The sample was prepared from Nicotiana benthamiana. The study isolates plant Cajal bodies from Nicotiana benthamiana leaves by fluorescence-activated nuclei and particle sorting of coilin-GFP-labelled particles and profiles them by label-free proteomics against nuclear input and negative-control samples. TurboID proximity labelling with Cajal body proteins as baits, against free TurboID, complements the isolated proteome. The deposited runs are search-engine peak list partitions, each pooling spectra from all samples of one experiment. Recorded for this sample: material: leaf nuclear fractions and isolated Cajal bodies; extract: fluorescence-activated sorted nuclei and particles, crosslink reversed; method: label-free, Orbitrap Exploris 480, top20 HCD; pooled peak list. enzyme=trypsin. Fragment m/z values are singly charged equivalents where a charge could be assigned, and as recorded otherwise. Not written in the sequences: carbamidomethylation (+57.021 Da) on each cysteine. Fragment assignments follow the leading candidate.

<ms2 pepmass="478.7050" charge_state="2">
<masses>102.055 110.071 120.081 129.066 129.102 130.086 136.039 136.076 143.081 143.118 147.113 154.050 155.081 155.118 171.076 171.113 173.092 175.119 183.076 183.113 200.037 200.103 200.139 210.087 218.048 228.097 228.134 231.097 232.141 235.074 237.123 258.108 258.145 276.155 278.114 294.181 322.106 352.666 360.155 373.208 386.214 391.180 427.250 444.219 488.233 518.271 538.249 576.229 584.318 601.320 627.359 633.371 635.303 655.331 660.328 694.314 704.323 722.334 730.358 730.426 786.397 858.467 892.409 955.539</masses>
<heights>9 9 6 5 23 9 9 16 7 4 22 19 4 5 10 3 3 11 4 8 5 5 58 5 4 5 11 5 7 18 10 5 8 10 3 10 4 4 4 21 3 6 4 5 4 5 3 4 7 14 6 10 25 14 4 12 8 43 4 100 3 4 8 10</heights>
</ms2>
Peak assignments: 147.113 (y(1)+ +K), 276.155 (y(2)+ +E), 391.180 (y(3)+ +D), 538.249 (y(4)+ +F), 635.303 (y(5)+ +P), 722.334 (y(6)+ +S), 235.074 (b(2)+ +SM[Oxidation]), 322.106 (b(3)+ +S), 129.102 (y(1)-H2O+), 130.086 (y(1)-NH3+), 258.145 (y(2)-H2O+), 704.323 (y(6)-H2O+), 352.666 (y(6)-H2O++), 171.076 (b(2)-CH4SO+), 258.108 (b(3)-CH4SO+), 360.155 (int(PFD)), 102.055 (Imm-E), 120.081 (Imm-F)
Suggested sequence: SM[Oxidation]SPFDEK
Conf.: 99%
PTMs: oxidation on M2; Calculated mass: 955.3957 Da; Error: -0.3 ppm; Bonds covered: 6 of 7; Stretches of unproven order: S1-M2